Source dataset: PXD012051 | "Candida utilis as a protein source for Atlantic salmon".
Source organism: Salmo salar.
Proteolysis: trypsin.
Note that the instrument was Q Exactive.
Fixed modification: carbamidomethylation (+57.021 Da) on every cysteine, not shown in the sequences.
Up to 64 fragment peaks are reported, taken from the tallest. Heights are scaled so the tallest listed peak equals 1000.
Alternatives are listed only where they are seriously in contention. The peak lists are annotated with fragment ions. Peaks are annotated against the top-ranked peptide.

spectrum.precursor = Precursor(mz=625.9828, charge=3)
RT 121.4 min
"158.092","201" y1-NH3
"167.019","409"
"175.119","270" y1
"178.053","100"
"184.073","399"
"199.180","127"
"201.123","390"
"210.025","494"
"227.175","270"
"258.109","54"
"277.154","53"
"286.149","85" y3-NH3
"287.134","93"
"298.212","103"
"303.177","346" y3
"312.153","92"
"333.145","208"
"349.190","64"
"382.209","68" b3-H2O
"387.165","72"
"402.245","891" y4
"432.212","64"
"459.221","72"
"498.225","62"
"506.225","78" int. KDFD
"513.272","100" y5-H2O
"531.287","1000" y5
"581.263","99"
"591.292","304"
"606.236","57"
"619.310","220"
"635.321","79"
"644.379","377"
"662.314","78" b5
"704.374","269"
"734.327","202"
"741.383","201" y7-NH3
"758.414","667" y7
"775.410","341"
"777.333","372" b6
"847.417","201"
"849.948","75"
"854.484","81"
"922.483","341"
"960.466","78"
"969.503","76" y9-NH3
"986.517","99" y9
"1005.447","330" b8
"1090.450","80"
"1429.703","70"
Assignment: [Carbamyl]-DLKDFDLDINLEVAGR 0.80